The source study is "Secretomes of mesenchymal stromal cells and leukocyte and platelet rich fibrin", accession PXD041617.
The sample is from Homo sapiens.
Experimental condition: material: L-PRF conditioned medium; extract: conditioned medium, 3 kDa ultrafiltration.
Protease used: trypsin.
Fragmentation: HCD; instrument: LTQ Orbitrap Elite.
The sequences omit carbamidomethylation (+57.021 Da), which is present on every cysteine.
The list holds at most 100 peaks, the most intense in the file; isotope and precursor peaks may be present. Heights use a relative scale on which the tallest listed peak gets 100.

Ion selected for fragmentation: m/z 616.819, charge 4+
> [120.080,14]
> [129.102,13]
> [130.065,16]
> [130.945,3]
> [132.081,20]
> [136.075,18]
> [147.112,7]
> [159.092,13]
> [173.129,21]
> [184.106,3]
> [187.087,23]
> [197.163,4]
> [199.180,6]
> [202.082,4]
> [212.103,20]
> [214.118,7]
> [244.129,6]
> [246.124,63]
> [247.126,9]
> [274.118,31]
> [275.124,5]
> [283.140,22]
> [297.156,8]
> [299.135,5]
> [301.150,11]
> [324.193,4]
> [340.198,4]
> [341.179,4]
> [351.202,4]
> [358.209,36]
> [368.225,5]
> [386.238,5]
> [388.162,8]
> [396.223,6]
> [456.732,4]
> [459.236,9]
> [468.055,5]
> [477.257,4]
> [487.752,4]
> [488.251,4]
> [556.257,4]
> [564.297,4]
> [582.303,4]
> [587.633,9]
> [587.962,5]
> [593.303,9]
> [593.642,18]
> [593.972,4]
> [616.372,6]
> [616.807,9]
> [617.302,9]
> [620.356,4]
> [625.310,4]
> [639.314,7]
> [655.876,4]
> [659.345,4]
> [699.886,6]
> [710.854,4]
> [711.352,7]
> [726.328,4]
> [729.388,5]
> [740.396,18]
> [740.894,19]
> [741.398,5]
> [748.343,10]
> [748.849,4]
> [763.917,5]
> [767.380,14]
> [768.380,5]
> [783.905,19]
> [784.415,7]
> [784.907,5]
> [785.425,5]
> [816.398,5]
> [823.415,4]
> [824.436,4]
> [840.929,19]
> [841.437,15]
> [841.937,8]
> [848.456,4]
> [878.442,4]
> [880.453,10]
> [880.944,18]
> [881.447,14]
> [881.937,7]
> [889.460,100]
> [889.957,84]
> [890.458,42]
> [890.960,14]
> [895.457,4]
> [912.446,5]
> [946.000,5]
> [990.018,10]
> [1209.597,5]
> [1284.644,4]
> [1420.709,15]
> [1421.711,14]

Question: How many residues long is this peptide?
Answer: 24 residues.

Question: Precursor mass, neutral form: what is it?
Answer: Computed: 2463.247 Da. Method: (m/z − 1.00728) × 4.

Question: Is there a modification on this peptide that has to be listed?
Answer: Negative.

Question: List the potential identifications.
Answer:
1) SWGGVSIPNSPFRVNVGAGSHPNK: confident, 99%

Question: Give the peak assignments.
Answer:
m/z 120.080: imm(F)
m/z 129.102: y1-H2O
m/z 147.112: y1
m/z 159.092: imm(W)
m/z 184.106: internal PN-CO
m/z 202.082: internal NS
m/z 212.103: internal PN
m/z 214.118: internal VN
m/z 244.129: y2-NH3
m/z 246.124: a2
m/z 247.126: a2 isotope
m/z 274.118: b2
m/z 275.124: b2 isotope
m/z 283.140: y5-NH3 2+
m/z 299.135: internal PNS
m/z 301.150: internal GGVS
m/z 340.198: y3-H2O
m/z 341.179: y3-NH3
m/z 358.209: y3
m/z 388.162: b4
m/z 477.257: y4-H2O
m/z 556.257: b6-H2O
m/z 564.297: y5-H2O
m/z 582.303: y5
m/z 593.303: y17 3+
m/z 593.642: y17 3+ isotope
m/z 593.972: y17 3+ 2nd isotope
m/z 639.314: y6
m/z 740.396: y14 2+
m/z 740.894: y14 2+ isotope
m/z 741.398: y14 2+ 2nd isotope
m/z 767.380: y8
m/z 768.380: y8 isotope
m/z 783.905: y15 2+
m/z 840.929: y16 2+
m/z 841.437: y16 2+ isotope
m/z 841.937: y16 2+ 2nd isotope
m/z 880.453: y17-H2O 2+
m/z 880.944: y17-NH3 2+
m/z 881.447: y17-NH3 2+ isotope
m/z 889.460: y17 2+
m/z 889.957: y17 2+ isotope
m/z 890.458: y17 2+ 2nd isotope
m/z 890.960: y17 2+ 3rd isotope
m/z 946.000: y18 2+

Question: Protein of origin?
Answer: Filamin-A (FLNA, P21333), residues 748 to 771.

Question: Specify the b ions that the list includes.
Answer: b2 and b4.

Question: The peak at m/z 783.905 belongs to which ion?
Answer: Ion: y15 2+. m/z: 783.905. Corresponds to the last 15 residues (SPFRVNVGAGSHPNK), charge 2+.

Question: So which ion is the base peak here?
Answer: The annotation at m/z 889.460 is y17 2+, which stands for the last 17 residues (PNSPFRVNVGAGSHPNK), charge 2+.